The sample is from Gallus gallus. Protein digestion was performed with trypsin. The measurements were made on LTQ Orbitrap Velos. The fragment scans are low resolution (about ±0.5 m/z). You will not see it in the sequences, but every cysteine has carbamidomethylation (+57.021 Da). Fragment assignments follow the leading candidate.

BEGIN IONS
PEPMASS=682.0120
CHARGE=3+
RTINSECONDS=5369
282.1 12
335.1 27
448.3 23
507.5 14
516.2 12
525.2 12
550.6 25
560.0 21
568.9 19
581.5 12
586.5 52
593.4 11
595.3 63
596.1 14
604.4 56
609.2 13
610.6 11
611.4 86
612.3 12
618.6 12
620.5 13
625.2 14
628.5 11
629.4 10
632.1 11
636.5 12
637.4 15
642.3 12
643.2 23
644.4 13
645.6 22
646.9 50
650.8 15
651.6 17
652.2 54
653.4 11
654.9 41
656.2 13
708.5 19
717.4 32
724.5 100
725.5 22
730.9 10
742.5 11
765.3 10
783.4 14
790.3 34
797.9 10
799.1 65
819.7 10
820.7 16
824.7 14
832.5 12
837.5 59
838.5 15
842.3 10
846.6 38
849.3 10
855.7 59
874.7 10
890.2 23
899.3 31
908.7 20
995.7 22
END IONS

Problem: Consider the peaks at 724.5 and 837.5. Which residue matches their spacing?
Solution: The difference is 113.0, which corresponds to leucine or isoleucine (L/I), residue mass 113.1.

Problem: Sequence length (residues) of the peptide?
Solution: A total of 19 residues.

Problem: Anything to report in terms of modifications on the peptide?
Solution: No, nothing to report.

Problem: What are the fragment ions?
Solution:
y3	335.1
y4	448.3
y5	611.4
y6	724.5
y7	837.5
y8	908.7
y9	995.7
b8	849.3
b10^2	525.2
b11^2	568.9
b12^2	604.4
b14^2	717.4
b15^2	799.1
b16^2	855.7
b17^2	899.3
b16-H2O^2	846.6
y5 M+1	612.3
y6 M+1	725.5
y7 M+1	838.5

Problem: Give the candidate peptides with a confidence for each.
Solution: SGYSHSETSLSAIIYLSTK - confident

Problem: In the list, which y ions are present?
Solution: y3, y4, y5, y6, y7, y8 and y9.

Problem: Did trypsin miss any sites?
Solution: No missed cleavages.

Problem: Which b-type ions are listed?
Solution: b8, b10, b11, b12, b14, b15, b16 and b17.

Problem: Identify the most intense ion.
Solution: You are looking at y6 at m/z 724.5, which corresponds to the last 6 residues (IYLSTK), charge 1+.